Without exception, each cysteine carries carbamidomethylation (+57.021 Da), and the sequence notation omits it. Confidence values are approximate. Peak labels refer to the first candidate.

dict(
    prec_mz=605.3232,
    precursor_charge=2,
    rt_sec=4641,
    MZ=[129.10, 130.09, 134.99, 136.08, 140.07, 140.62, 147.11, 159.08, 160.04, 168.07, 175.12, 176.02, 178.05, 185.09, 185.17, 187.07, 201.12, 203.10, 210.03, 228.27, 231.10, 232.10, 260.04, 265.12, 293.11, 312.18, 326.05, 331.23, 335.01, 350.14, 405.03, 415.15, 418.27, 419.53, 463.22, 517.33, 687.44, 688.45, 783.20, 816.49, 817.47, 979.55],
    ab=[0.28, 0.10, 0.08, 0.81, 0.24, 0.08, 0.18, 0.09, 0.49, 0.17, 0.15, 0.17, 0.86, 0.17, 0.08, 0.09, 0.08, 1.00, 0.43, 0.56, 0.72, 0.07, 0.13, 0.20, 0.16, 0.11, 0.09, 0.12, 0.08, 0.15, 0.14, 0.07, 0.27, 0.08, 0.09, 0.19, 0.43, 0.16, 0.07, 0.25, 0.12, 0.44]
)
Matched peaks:
147.11 → y1
331.23 → y3
418.27 → y4
517.33 → y5
687.44 → y7
816.49 → y8
979.55 → y9
231.10 → b2
129.10 → y1-H2O
130.09 → y1-NH3
203.10 → a2
159.08 → internal-SA
187.07 → internal-EG
265.12 → internal-EY-CO
293.11 → internal-EY
350.14 → internal-YEG
463.22 → internal-YEGL
136.08 → immonium Y
Best candidate: TEYEGLVSALK (secure)
Modified residues: none; Chemical formula: C54H88N12O19; Calculated mass: 1208.6289 Da; Mass error: +2.5 ppm; Backbone bonds with an ion: 7 of 10; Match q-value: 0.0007; Neutral mass: 1208.632 Da

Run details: Organism: Temnothorax nylanderi. Haemolymph in ammonium bicarbonate, reduced (DTT), alkylated (iodoacetamide), LysC/trypsin digested, C18 StageTip; nanoLC 50 cm C18, 90 min gradient, Orbitrap Exploris 480 Top20 DDA with HCD. The protease here was trypsin. For these spectra the fragmentation method was HCD.